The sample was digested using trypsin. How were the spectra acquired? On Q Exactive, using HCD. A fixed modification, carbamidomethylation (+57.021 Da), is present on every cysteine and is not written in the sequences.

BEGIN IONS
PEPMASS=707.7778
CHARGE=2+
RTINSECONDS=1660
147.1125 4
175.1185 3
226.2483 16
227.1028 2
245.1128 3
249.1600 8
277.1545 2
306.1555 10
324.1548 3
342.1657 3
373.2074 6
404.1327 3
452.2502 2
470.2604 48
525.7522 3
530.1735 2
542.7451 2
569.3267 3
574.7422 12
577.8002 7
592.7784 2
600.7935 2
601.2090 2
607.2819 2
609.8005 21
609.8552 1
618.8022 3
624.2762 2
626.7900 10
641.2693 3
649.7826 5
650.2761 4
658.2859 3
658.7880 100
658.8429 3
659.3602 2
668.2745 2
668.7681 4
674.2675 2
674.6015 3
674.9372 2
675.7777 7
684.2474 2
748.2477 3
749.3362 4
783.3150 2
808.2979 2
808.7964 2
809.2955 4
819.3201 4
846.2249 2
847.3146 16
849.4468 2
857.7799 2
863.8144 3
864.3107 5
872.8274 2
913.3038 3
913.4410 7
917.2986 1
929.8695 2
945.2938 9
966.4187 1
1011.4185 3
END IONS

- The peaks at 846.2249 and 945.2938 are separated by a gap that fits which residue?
  The observed gap, 99.0689, agrees with the residue mass of valine (V), 99.0684.

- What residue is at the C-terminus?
  Lysine (K).

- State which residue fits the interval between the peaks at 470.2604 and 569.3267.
  The separation is 99.0663, consistent with valine (V) at residue mass 99.0684.

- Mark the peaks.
  y1 (147.1125); y3 (373.2074); y4 (470.2604); y5 (569.3267); y9 (1011.4185); y10 2+ (574.7422); y11 2+ (624.2762); b3 (404.1327); b7 (846.2249); b8 (945.2938); y4-H2O (452.2502); y9-H3PO4 (913.4410); y10-H3PO4 2+ (525.7522); y10-CH4SO 2+ (542.7451); b3-H3PO4 (306.1555); b5-H3PO4 (530.1735); b6-H3PO4 (601.2090); b7-H3PO4 (748.2477); b8-H3PO4 (847.3146); a8 (917.2986); precursor-H3PO4 2+ (658.7880); precursor-CH4SO 2+ (675.7777); int PE (227.1028); int PPE (324.1548)

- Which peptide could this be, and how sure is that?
  S[Phospho]VHGS[Phospho]AM[Oxidation]VPPEK
Confidence in the match: firm

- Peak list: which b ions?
  b3, b7 and b8.

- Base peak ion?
  What appears at m/z 658.7880 is precursor-H3PO4 2+, namely the whole peptide after loss of phosphoric acid.

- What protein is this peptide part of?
  Monosaccharide-sensing protein 1 (MSSP1, Q96290), residues 480 to 491.

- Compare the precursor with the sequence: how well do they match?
  Theoretical m/z = 707.7773, thus error = +0.7 ppm.